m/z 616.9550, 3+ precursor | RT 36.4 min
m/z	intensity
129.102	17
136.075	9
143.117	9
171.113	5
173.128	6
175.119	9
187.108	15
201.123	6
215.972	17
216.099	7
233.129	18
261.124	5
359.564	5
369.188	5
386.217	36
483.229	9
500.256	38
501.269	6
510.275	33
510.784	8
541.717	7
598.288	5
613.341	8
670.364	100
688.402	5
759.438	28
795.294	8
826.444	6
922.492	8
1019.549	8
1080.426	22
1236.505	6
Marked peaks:
175.119  y1
386.217  y3
500.256  y4
613.341  y5
670.364  y6
826.444  y8
795.294  b6
1080.426  b9
1236.505  b11
369.188  y3-NH3
483.229  y4-NH3
143.117  int. GI-CO
171.113  int. GI
136.075  immonium Y
Leading candidate: YSHYDELDGVGINPNR
How sure: 99%
Could also be: none
Elemental formula: C80H117N23O28
Precursor error: -0.4 ppm
Intensity explained: 57%
Bond coverage: 8 of 15
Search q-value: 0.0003

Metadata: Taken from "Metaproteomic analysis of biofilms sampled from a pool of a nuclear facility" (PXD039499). Sample details: organism: biofilm bacterial community (Sphingomonas, Caulobacter, Acidovorax); material: biofilm scraped from pool wall; setting: storage pool for radioactive materials in a nuclear facility. Peptides were produced with trypsin as the protease. Instrument = Q Exactive HF.